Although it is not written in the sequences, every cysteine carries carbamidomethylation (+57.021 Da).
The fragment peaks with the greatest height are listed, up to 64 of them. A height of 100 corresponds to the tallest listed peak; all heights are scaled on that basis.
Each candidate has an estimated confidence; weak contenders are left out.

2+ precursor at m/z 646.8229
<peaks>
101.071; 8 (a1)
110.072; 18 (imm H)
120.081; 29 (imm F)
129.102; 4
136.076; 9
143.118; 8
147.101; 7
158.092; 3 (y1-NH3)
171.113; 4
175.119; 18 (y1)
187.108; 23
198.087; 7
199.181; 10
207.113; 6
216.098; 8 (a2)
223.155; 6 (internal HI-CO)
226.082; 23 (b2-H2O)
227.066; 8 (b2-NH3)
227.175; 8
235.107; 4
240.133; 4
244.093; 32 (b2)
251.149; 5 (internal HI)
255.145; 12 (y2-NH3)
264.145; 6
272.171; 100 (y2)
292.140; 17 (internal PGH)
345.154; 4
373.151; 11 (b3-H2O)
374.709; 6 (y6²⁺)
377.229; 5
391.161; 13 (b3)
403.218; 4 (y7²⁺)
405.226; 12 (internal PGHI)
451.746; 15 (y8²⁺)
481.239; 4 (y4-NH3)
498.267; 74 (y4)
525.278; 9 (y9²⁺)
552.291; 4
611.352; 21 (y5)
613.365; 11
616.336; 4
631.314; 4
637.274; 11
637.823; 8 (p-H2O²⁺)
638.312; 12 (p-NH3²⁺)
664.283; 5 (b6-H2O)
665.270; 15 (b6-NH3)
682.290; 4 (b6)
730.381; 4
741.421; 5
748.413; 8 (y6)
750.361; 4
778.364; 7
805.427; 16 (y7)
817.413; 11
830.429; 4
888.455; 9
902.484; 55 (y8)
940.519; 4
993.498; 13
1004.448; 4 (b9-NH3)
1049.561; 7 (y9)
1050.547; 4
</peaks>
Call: QDFPGHIPEPR - secure
Mass error: +0.2 ppm | Intensity explained: 74% | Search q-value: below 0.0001 | Neutral mass: 1291.631 Da
Probably mixed in: GLSFASNTSGPVR, charge 2, m/z 646.84; its peaks: b2 171.113, y6 616.336, y7 730.381, y8 817.413, y9 888.455

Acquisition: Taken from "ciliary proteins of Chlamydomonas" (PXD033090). This sample is of Chlamydomonas reinhardtii origin. The study asks how different transition zone proteins control the protein composition of cilia in Chlamydomonas reinhardtii. Cilia were isolated from wild type and three transition zone mutants (tctn1, cep290, nphp4) and profiled by label-free proteomics. Sample details: strain: 21gr (CC-1690, mt+); genotype: wild type; material: cilia. Enzymatic digestion was performed using trypsin. Recorded with HCD fragmentation (instrument: Q Exactive HF).